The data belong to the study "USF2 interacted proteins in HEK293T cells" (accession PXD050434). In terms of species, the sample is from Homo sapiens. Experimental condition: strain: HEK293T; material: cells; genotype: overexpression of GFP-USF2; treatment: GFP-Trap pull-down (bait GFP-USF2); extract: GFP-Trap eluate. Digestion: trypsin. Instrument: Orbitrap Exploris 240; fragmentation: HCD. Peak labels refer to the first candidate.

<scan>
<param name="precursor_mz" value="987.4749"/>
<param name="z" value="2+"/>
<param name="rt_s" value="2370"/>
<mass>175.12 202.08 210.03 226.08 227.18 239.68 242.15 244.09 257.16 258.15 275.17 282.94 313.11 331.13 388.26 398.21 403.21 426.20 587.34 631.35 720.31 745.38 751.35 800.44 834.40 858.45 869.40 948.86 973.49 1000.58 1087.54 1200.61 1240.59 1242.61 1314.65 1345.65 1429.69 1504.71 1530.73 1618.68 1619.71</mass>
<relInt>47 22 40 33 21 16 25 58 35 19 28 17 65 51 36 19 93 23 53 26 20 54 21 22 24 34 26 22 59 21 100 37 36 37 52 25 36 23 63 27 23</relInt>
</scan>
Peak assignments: {"y2": 275.17, "y3": 388.26, "y5": 631.35, "y6": 745.38, "y7": 858.45, "y8": 973.49, "y9": 1087.54, "y10": 1200.61, "y11": 1314.65, "y12": 1429.69, "y13": 1530.73, "b2": 244.09, "b3": 331.13, "y2-H2O": 257.16, "y2-NH3": 258.15, "b2-H2O": 226.08, "b3-H2O": 313.11, "b4-H2O": 426.20, "b8-H2O": 869.40, "internal NS": 202.08, "internal LQ": 242.15}
What it could be:
#1 ENSLTDNLNDLNNELQK (high, 99%)
Molecular formula: C80H132N24O34
Error: +0.7 ppm
Explained intensity: 59%
Bonds covered: 13 of 16
Protein: Centrosomal protein of 290 kDa (CEP290, O15078)
Location: 1812-1828
Taxon: Homo sapiens
Precursor neutral mass: 1972.935 Da